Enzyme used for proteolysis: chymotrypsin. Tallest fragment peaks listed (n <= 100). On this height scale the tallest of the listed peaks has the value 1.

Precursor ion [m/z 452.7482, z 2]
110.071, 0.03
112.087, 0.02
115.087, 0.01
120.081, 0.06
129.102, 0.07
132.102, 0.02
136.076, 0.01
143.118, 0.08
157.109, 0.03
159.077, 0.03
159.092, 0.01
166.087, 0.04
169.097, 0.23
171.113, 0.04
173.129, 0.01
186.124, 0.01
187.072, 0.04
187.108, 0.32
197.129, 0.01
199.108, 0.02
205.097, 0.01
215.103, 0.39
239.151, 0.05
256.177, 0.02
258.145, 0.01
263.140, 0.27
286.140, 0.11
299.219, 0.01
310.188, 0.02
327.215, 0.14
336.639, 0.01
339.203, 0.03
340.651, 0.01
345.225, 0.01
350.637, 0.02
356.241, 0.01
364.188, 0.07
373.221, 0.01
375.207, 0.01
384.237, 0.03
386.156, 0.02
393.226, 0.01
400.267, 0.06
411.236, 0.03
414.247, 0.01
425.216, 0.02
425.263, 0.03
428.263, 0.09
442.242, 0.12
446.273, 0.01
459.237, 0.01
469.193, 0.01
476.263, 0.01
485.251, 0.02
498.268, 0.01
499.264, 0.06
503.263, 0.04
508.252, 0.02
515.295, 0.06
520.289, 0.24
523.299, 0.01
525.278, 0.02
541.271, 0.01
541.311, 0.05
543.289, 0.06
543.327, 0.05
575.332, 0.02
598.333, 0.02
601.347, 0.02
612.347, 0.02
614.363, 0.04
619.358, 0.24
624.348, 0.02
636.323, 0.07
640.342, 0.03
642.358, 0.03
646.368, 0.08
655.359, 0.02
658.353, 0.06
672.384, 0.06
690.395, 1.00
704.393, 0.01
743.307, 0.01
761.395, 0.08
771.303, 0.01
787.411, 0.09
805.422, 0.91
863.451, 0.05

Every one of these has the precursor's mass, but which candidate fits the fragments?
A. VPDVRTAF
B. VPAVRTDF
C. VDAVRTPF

C, peptide VDAVRTPF. b and y ions matched in the spectrum: 3 for A, 3 for B and 11 for C.

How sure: 99%
Identified fragments:
mz,ion
166.087,y1
263.140,y2
364.188,y3
520.289,y4
619.358,y5
690.395,y6
805.422,y7
215.103,b2
286.140,b3
541.311,b5
642.358,b6
503.263,y4-NH3
601.347,y5-H2O
672.384,y6-H2O
787.411,y7-H2O
523.299,b5-H2O
624.348,b6-H2O
187.108,a2
258.145,a3
614.363,a6
143.118,int AV-CO
159.077,int DA-CO
171.113,int AV
187.072,int DA
199.108,int TP
256.177,int VR
327.215,int AVR
428.263,int AVRT
442.242,int DAVR
112.087,Imm-R-NH3
120.081,Imm-F